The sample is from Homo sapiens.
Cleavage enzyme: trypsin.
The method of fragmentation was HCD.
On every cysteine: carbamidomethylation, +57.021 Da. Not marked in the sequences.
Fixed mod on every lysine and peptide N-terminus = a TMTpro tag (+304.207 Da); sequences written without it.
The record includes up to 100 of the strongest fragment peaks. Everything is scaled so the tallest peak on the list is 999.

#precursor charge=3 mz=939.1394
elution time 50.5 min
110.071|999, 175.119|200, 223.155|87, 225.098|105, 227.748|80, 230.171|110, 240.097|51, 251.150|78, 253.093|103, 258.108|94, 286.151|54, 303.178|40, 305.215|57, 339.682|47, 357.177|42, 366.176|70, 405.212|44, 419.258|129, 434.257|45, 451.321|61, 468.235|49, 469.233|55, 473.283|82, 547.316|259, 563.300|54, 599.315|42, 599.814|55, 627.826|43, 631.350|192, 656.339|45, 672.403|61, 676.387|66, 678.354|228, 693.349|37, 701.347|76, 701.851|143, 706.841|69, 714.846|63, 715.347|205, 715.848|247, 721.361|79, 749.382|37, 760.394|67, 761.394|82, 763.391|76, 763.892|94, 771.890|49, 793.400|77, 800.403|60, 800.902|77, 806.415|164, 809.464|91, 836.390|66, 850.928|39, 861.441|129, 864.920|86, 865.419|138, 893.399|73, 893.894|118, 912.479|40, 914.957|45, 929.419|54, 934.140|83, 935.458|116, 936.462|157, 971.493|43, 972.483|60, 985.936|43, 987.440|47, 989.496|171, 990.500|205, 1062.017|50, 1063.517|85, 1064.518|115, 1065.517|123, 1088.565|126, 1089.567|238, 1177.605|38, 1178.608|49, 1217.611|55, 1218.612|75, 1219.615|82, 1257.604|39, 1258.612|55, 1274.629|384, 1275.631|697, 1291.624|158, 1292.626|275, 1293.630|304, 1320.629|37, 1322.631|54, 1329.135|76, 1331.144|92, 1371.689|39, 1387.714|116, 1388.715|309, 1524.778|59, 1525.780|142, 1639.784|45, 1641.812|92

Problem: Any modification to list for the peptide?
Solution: No, none.

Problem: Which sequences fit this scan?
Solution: NQMQEQLDHLGEVQTESAGIQR
Certainty: secure

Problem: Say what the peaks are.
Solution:
imm(H)	110.071
y1	175.119
y2-NH3	286.151
y2	303.178
whole tag	305.215
int QLD	357.177
int LDH	366.176
b1	419.258
y4	473.283
b2	547.316
y6	631.350
b3	678.354
b9²⁺	714.846
y7	760.394
b4	806.415
y8	861.441
b5	935.458
y9-H2O	971.493
y9	989.496
y9 isotope	990.500
b6	1063.517
y10	1088.565
y11	1217.611
y11 isotope	1218.612
y11 2nd isotope	1219.615
y12-NH3	1257.604
y12-NH3 isotope	1258.612
y12	1274.629
b8	1291.624
y13	1387.714
y14	1524.778